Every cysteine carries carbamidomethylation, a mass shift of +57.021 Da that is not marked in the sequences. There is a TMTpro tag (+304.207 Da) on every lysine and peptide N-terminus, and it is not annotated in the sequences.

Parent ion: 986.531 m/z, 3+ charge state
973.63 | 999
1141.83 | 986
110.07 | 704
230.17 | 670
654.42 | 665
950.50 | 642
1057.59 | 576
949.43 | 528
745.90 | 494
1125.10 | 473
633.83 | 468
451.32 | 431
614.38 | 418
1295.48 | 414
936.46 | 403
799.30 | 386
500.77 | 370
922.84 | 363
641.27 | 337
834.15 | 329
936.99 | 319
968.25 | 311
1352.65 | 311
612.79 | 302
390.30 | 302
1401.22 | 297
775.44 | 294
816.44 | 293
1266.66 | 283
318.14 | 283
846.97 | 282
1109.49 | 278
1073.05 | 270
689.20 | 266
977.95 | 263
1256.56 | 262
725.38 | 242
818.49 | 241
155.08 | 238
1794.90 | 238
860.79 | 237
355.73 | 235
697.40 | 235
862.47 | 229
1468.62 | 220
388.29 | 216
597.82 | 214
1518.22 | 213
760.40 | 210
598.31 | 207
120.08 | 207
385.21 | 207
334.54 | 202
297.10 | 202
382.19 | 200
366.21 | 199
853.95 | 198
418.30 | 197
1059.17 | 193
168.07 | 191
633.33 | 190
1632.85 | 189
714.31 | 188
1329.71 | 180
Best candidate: LVHWCHGAPGVIHMLMQAYK as its M+1 isotope 90%
Mods: only the fixed ones
Elemental formula: C123[13C]14H212N32[15N]4O30S3
Share of listed intensity explained: 25%
Backbone bonds with an ion: 9 of 19
Protein: LanC-like protein 2 (LANCL2, Q9NS86)
Organism: Homo sapiens
Neutral mass: 2956.571 Da (M+1 peak)
Labelled peaks:
973.63 | 999 (unknown)
1141.83 | 986 (unknown)
110.07 | 704 (imm H)
230.17 | 670 (unknown)
654.42 | 665 (b3)
950.50 | 642 (b14^2)
1057.59 | 576 (y6)
949.43 | 528 (unknown)
745.90 | 494 (unknown)
1125.10 | 473 (unknown)
633.83 | 468 (unknown)
451.32 | 431 (y1)
614.38 | 418 (y2)
1295.48 | 414 (unknown)
936.46 | 403 (unknown)
799.30 | 386 (unknown)
500.77 | 370 (b5^2)
922.84 | 363 (unknown)
641.27 | 337 (unknown)
834.15 | 329 (unknown)
936.99 | 319 (unknown)
968.25 | 311 (unknown)
1352.65 | 311 (unknown)
612.79 | 302 (unknown)
390.30 | 302 (a1)
1401.22 | 297 (unknown)
775.44 | 294 (unknown)
816.44 | 293 (b12^2)
1266.66 | 283 (unknown)
318.14 | 283 (unknown)
846.97 | 282 (unknown)
1109.49 | 278 (unknown)
1073.05 | 270 (unknown)
689.20 | 266 (unknown)
977.95 | 263 (unknown)
1256.56 | 262 (unknown)
725.38 | 242 (unknown)
818.49 | 241 (unknown)
155.08 | 238 (unknown)
1794.90 | 238 (unknown)
860.79 | 237 (unknown)
355.73 | 235 (unknown)
697.40 | 235 (unknown)
862.47 | 229 (unknown)
1468.62 | 220 (unknown)
388.29 | 216 (unknown)
597.82 | 214 (b7^2)
1518.22 | 213 (unknown)
760.40 | 210 (unknown)
598.31 | 207 (unknown)
120.08 | 207 (unknown)
385.21 | 207 (unknown)
334.54 | 202 (unknown)
297.10 | 202 (unknown)
382.19 | 200 (IHM internal)
366.21 | 199 (unknown)
853.95 | 198 (unknown)
418.30 | 197 (b1)
1059.17 | 193 (unknown)
168.07 | 191 (unknown)
633.33 | 190 (b8^2)
1632.85 | 189 (unknown)
714.31 | 188 (unknown)
1329.71 | 180 (unknown)

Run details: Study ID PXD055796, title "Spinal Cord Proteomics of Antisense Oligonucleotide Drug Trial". Sample: Homo sapiens. Sample conditions: run type: fraction series; material: spinal cord tissue; extract: high-pH reversed-phase peptide fraction; fraction: 60. The protease here was trypsin. Note that the data were acquired on Orbitrap Astral with HCD fragmentation.